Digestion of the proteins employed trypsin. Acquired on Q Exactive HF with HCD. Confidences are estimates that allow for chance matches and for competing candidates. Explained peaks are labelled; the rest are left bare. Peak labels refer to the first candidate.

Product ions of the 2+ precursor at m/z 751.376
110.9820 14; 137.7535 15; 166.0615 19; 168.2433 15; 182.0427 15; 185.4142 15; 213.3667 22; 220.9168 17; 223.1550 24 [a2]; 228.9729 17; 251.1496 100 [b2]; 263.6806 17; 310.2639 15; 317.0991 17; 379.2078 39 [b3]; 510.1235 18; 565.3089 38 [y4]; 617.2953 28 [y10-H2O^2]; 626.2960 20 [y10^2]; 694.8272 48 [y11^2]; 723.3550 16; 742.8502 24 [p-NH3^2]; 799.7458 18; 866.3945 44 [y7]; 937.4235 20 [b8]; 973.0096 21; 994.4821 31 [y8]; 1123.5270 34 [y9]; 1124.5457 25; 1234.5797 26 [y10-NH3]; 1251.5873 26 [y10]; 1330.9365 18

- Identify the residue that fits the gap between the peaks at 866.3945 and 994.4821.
  The spacing of 128.0876 matches lysine (K), whose residue mass is 128.0950.

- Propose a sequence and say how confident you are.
  1. LHQEKGEDYVQR | 0.99

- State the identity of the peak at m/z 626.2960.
  The peak at m/z 626.2960 comes from y10^2, that is, the last 10 residues (QEKGEDYVQR), charge 2+.